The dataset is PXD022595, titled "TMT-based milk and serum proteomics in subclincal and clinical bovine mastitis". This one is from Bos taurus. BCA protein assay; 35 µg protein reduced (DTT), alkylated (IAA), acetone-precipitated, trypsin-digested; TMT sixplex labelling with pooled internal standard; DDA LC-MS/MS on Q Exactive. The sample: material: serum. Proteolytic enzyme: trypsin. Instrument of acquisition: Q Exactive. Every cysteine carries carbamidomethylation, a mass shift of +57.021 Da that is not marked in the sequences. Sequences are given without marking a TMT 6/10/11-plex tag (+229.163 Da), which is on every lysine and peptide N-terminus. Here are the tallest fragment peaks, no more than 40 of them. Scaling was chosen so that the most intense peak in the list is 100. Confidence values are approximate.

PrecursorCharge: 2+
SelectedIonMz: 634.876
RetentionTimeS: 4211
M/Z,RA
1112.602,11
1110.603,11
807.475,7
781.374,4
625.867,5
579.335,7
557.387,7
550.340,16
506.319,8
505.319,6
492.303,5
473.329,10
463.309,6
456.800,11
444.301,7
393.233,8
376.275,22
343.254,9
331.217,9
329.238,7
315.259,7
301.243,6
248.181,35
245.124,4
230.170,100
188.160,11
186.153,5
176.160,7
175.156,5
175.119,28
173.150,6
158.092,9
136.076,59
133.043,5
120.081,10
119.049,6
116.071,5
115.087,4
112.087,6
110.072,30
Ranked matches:
  TIIYISSSR (0.98)
PTMs: only the fixed ones | Formula: C54[13C]4H98N13[15N]O17 | Theoretical neutral mass: 1267.7339 Da | Intensity explained: 45% | Backbone bonds with an ion: 4 of 8 | Order not shown by the fragments: Y4-S8
Peak assignments: imm(R-NH3) 112.087, imm(Y) 136.076, y1-NH3+ 158.092, y1+ 175.119, cleaved tag 230.170, y2-NH3+ 245.124, b1+ 331.217, b2+ 444.301, b3+ 557.387, precursor-H2O++ 625.867